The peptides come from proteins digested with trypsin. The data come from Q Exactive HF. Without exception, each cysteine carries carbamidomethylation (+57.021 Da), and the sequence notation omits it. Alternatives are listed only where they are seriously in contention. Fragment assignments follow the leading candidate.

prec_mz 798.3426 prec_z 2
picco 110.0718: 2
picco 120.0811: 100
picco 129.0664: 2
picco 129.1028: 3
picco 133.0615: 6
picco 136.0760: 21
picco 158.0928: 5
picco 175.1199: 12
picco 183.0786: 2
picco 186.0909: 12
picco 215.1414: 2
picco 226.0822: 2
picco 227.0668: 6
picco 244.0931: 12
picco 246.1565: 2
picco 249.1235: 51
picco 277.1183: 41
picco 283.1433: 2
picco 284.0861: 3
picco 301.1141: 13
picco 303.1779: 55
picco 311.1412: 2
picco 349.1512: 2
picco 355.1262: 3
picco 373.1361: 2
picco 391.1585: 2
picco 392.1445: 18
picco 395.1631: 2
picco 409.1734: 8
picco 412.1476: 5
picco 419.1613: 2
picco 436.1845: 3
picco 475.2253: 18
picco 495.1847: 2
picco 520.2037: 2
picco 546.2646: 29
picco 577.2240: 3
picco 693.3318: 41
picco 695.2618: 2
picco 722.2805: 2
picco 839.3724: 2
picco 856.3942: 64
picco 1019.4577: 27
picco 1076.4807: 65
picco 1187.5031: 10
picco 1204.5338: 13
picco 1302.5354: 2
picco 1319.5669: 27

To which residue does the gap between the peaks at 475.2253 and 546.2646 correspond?
Delta = 71.0393; match: alanine (A) (residue mass 71.0371).

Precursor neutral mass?
1594.671 Da, from (m/z − 1.00728) × 2.

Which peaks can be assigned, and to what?
175.1199 -> y1; 246.1565 -> y2; 303.1779 -> y3; 475.2253 -> y5; 546.2646 -> y6; 693.3318 -> y7; 856.3942 -> y8; 1019.4577 -> y9; 1076.4807 -> y10; 1204.5338 -> y11; 1319.5669 -> y12; 277.1183 -> b2; 392.1445 -> b3; 520.2037 -> b4; 577.2240 -> b5; 158.0928 -> y1-NH3; 839.3724 -> y8-NH3; 1187.5031 -> y11-NH3; 1302.5354 -> y12-NH3; 722.2805 -> b6-H2O; 249.1235 -> a2; 129.0664 -> int. AG; 244.0931 -> int. DQ; 283.1433 -> int. YF-CO; 301.1141 -> int. DQG; 311.1412 -> int. YF; 349.1512 -> int. QGY; 355.1262 -> int. EDQ-H2O; 373.1361 -> int. EDQ; 391.1585 -> int. FAGD; 120.0811 -> immonium F; 136.0760 -> immonium Y

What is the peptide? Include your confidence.
FEDQGYYFAGDGAR, 99%

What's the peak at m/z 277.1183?
For m/z 277.1183, the assignment is b2: the first 2 residues (FE), charge 1+.

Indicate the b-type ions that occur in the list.
b2, b3, b4 and b5.

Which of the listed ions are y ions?
y1, y2, y3, y5, y6, y7, y8, y9, y10, y11 and y12.